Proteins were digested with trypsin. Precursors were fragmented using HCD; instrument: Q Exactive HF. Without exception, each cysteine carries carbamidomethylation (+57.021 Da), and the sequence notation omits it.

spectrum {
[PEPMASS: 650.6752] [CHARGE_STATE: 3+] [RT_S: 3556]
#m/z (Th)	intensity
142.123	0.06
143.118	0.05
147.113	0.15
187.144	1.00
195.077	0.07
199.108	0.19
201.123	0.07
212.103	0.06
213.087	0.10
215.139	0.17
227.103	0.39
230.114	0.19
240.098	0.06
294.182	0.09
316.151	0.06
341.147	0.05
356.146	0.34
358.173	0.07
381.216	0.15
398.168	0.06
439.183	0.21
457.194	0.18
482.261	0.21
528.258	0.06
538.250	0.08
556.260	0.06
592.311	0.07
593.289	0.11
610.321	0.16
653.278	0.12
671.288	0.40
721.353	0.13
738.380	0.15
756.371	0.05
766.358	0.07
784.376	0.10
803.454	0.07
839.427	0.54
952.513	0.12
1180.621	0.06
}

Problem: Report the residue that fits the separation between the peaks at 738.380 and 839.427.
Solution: The observed gap, 101.047, agrees with the residue mass of threonine (T), 101.048.

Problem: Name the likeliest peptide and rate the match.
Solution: TLPEETVDLITQQTSFK
Estimated confidence: almost certain, 99%

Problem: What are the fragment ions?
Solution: 147.113 [y1], 294.182 [y2], 381.216 [y3], 482.261 [y4], 610.321 [y5], 738.380 [y6], 839.427 [y7], 952.513 [y8], 1180.621 [y10], 215.139 [b2], 592.311 [y5-H2O], 593.289 [y5-NH3], 721.353 [y6-NH3], 187.144 [a2], 199.108 [PE-CO internal], 201.123 [TV internal], 212.103 [TQ-H2O internal], 227.103 [PE internal], 230.114 [TQ internal], 316.151 [TVD internal], 356.146 [PEE internal], 358.173 [TQQ internal], 457.194 [PEET internal], 556.260 [PEETV internal], 671.288 [PEETVD internal]

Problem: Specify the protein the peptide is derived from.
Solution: Sulfotransferase (LOC101088902, A0ABI7ZWZ8), residues 214 to 230.

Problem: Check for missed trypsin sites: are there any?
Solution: Zero.

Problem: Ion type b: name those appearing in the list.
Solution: b2.